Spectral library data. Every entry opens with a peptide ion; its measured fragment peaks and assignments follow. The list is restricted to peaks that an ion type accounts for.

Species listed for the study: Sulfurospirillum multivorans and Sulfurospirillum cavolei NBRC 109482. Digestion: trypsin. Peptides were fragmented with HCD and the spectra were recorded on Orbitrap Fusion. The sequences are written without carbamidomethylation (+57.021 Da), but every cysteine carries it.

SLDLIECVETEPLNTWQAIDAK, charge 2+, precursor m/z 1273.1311
	(129.102 176) = y1-H2O
	(147.113 170) = y1
	(201.123 166) = b2
	(211.144 127) = int(PL)
	(218.150 189) = y2
	(229.118 140) = int(LD)
	(316.150 705) = b3
	(333.177 377) = y3
	(401.239 206) = a4
	(411.223 236) = b4-H2O
	(429.235 541) = b4
	(446.261 188) = y4
	(517.298 267) = y5
	(524.308 169) = b5-H2O
	(542.319 175) = b5
	(645.357 156) = y6
	(653.352 95) = b6-H2O
	(671.361 134) = b6
	(831.438 146) = y7
	(930.460 121) = b8
	(932.484 138) = y8
	(1046.530 145) = y9
	(1256.663 999) = y11
	(1385.710 182) = y12
	(1486.755 193) = y13
	(1615.799 211) = y14
Confidence in the match: firm, 99%

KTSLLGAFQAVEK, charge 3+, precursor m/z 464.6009
	(120.081 999) = imm F
	(129.102 272) = y1-H2O
	(130.086 110) = y1-NH3
	(143.118 55) = int(LG-CO)
	(147.113 248) = y1
	(171.113 80) = int(LG)
	(201.123 60) = int(SL)
	(258.145 253) = y2-H2O
	(276.134 216) = int(FQ)
	(276.155 207) = y2
	(299.171 70) = b3-H2O
	(347.171 155) = int(AFQ)
	(361.198 78) = y6(2+)
	(375.224 186) = y3
	(402.271 66) = a4
	(412.256 82) = b4-H2O
	(430.266 430) = b4
	(446.261 512) = y4
	(543.351 60) = b5
	(556.310 107) = y5-H2O
	(557.293 330) = y5-NH3
	(572.377 53) = a6
	(574.320 298) = y5
	(582.362 93) = b6-H2O
	(600.372 300) = b6
	(643.415 63) = a7
	(653.399 78) = b7-H2O
	(671.409 377) = b7
	(721.389 394) = y6
	(792.426 69) = y7
	(818.478 52) = b8
	(849.448 245) = y8
Confidence in the match: firm, 99%

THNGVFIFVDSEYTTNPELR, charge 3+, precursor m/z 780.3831
	(120.081 702) = imm F
	(136.076 651) = imm Y
	(175.119 219) = y1
	(239.114 167) = b2
	(288.203 260) = y2
	(362.171 197) = int(FVD)
	(509.247 246) = b5
	(514.299 782) = y4
	(628.343 411) = y5
	(656.317 452) = b6
	(729.390 675) = y6
	(741.406 103) = a7
	(769.401 828) = b7
	(830.438 999) = y7
	(916.469 534) = b8
	(993.501 893) = y8
	(1015.537 180) = b9
	(1122.543 159) = y9
	(1209.577 169) = y10
	(1324.604 258) = y11
	(1346.639 137) = b12
Confidence in the match: firm, 99%

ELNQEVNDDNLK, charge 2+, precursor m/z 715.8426
	(129.102 210) = y1-H2O
	(130.086 91) = y1-NH3
	(147.113 195) = y1
	(215.139 676) = a2
	(225.123 271) = b2-H2O
	(243.109 343) = int(NQ)
	(243.134 188) = b2
	(258.108 86) = int(QE)
	(260.197 107) = y2
	(339.166 404) = b3-H2O
	(356.193 189) = int(LNQ)
	(357.177 125) = b3
	(372.151 164) = int(NQE)
	(374.240 203) = y3
	(467.225 204) = b4-H2O
	(489.267 215) = y4
	(528.752 140) = y9-H2O(2+)
	(596.268 171) = b5-H2O
	(604.294 221) = y5
	(701.309 103) = y6-NH3
	(718.337 955) = y6
	(817.406 999) = y7
	(928.439 165) = y8-H2O
	(946.448 730) = y8
	(1057.481 258) = y9-NH3
	(1074.507 182) = y9
	(1171.524 91) = y10-NH3
	(1188.549 270) = y10
Confidence in the match: firm, 99%

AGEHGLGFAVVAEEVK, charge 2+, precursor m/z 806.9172
	(110.071 90) = imm H
	(120.081 54) = imm F
	(129.102 999) = y1-H2O
	(130.086 104) = y1-NH3
	(147.113 229) = y1
	(246.181 86) = y2
	(270.181 68) = int(AVV)
	(367.172 70) = a4
	(395.167 105) = b4
	(452.189 81) = b5
	(537.278 50) = a6
	(565.274 103) = b6
	(575.307 59) = y5
	(674.374 50) = y6
	(678.371 145) = y13(2+)
	(840.401 80) = b9
	(939.469 121) = b10
	(1038.538 85) = b11
	(1048.569 167) = y10
	(1218.675 158) = y12
	(1367.660 52) = b14
Confidence in the match: firm, 99%

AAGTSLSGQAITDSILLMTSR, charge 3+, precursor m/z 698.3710
	(143.082 68) = b2
	(173.129 48) = int(SL-CO)
	(175.119 97) = y1
	(199.181 76) = int(IL-CO)
	(201.123 47) = int(SL)
	(217.082 59) = int(TD)
	(227.176 54) = int(IL)
	(262.151 107) = y2
	(286.103 168) = int(TDS-H2O)
	(301.151 55) = b4
	(304.114 58) = int(TDS)
	(344.156 44) = int(SGQA)
	(363.199 250) = y3
	(483.257 74) = b6-H2O
	(494.240 686) = y4
	(501.267 61) = b6
	(570.289 39) = b7-H2O
	(607.324 798) = y5
	(720.408 999) = y6
	(755.370 65) = b9-H2O
	(773.380 93) = b9
	(826.407 129) = b10-H2O
	(833.493 140) = y7
	(844.417 215) = b10
	(920.525 155) = y8
	(939.491 75) = b11-H2O
	(957.502 153) = b11
	(1035.552 165) = y9
	(1118.589 40) = y10-H2O
	(1136.599 302) = y10
	(1242.598 171) = b14-H2O
	(1260.609 73) = b14
Confidence in the match: firm, 99%